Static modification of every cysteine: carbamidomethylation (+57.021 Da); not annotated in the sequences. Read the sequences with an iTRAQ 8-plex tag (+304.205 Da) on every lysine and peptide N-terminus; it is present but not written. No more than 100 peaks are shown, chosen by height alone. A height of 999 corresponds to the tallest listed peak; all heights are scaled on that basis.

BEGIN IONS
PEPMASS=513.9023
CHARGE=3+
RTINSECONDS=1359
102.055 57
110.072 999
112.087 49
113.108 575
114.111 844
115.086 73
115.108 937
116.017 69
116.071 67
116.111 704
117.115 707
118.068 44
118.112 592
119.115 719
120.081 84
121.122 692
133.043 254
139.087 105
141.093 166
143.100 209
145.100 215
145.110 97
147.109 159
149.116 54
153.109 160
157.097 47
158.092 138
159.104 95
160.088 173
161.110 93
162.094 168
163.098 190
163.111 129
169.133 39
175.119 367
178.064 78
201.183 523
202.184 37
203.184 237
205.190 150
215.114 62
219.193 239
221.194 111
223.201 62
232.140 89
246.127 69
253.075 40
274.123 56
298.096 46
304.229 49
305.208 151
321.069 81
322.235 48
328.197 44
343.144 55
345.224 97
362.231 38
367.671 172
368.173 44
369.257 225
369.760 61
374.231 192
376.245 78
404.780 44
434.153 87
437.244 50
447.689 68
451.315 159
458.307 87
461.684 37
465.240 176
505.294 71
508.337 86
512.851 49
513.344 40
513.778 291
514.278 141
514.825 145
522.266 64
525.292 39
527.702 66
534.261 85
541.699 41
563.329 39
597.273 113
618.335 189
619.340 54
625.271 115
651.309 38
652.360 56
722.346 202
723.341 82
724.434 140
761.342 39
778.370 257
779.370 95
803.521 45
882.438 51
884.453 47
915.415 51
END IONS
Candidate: CCHCCLLGR
Est. probability: 99%
Also possible: none
PTMs: only the fixed ones
Elemental formula: C53[13C]7H102N21[15N]O17S4
Calculated mass: 1538.6881 Da
Precursor mass error: -2.0 ppm
Share of listed intensity explained: 56%
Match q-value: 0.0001
Taxon: Homo sapiens
Precursor neutral mass: 1538.685 Da
Order not shown by the fragments: none
Ions assigned:
- immonium H, 110.072
- immonium R-NH3, 112.087
- reporter, 113.108
- reporter, 114.111
- reporter, 115.108
- reporter, 116.111
- reporter, 117.115
- reporter, 118.112
- reporter, 119.115
- reporter, 121.122
- immonium C(cam), 133.043
- y1-NH3, 158.092
- y1, 175.119
- y2-NH3, 215.114
- y2, 232.140
- y3-NH3, 328.197
- y3, 345.224
- int CCL, 434.153
- a1, 437.244
- y4, 458.307
- b4^2+, 461.684
- b1, 465.240
- b5^2+, 541.699
- a2, 597.273
- y5, 618.335
- y5 isotope, 619.340
- b2, 625.271
- y6-NH3, 761.342
- y6, 778.370
- y6 isotope, 779.370
- y7, 915.415

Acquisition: Taxonomy: Homo sapiens. Sample details: material: uterosacral ligament connective tissue. The proteins were cleaved with trypsin. Mass spectrometer: Q Exactive.